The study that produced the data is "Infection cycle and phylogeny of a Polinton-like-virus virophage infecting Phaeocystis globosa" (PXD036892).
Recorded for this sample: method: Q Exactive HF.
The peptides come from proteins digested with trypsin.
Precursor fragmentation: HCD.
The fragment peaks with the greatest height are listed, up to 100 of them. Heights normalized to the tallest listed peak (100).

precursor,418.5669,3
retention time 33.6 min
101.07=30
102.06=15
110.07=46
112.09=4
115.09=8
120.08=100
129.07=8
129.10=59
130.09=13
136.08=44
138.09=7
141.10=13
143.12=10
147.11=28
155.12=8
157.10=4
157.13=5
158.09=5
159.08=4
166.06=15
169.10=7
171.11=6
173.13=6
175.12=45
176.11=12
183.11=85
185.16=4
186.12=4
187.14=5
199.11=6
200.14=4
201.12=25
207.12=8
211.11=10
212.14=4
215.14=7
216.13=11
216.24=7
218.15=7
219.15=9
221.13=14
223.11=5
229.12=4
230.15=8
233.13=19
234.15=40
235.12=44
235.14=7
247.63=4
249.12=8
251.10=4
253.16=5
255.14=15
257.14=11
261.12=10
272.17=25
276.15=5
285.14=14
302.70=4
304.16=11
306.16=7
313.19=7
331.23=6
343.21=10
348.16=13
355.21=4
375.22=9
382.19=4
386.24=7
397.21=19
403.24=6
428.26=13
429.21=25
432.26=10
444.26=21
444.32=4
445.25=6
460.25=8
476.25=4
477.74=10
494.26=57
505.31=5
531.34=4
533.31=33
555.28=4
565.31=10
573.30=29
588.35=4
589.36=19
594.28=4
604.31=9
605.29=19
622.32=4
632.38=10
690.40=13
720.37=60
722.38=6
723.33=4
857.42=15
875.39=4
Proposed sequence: TKGVFVQPYSK (firm, 99%)
Calculated monoisotopic mass: 1252.6816 Da
Mass error: -2.2 ppm
Intensity explained: 38%
Bond coverage: 8 of 10
Observed mass: 1252.679 Da
Order not shown by the fragments: T1-K2, G3-V4
Fragment ions: 101.07: Imm-Q; 120.08: Imm-F; 129.10: y1-H2O; 130.09: y1-NH3; 136.08: Imm-Y; 147.11: y1; 199.11: y3++; 212.14: b2-H2O; 216.13: y2-H2O; 230.15: b2; 234.15: y2; 247.63: y4++; 304.16: int GVF; 348.16: int PYS; 386.24: b4; 397.21: y3; 403.24: int GVFV; 432.26: int KGVF; 476.25: y4-H2O; 494.26: y4; 505.31: a5; 533.31: b5; 604.31: y5-H2O; 605.29: y5-NH3; 622.32: y5; 632.38: b6